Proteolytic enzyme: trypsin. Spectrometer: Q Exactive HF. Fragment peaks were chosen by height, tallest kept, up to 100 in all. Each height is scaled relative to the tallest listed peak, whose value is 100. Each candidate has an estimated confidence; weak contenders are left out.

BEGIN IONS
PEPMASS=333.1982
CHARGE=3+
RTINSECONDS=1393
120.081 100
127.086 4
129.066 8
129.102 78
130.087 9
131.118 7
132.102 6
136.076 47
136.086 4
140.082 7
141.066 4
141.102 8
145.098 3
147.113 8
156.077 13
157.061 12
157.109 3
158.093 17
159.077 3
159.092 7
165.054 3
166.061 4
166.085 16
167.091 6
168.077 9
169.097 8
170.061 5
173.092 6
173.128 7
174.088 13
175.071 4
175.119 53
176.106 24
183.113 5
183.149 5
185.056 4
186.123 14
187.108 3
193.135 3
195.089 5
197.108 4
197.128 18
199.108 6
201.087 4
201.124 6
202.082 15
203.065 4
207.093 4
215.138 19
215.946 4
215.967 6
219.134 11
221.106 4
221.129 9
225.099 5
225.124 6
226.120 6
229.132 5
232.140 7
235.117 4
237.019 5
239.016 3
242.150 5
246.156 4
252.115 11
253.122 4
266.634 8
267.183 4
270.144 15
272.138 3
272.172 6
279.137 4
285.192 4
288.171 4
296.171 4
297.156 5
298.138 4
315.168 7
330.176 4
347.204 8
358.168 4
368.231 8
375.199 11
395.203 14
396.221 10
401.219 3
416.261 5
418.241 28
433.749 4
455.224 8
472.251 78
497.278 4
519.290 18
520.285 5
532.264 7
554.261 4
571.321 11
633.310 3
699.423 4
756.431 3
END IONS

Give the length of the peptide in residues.
Length: 9 residues.

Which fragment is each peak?
y1 (175.119), y3 (375.199), y4 (472.251), y5 (571.321), y7 (756.431), b2 (242.150), y1-H2O (157.109), y1-NH3 (158.093), y3-NH3 (358.168), y4-NH3 (455.224), y8-H2O^2 (433.749), b2-NH3 (225.124)

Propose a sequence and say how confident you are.
IQGKVPAER (confidence 99%)

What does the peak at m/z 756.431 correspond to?
m/z 756.431, ion y7, the last 7 residues (GKVPAER), charge 1+.

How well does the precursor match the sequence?
The error is +1.1 ppm relative to the theoretical m/z of 333.1978.

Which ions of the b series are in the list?
b2.

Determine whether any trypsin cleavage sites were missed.
The chain stayed uncut after K4, which makes 1.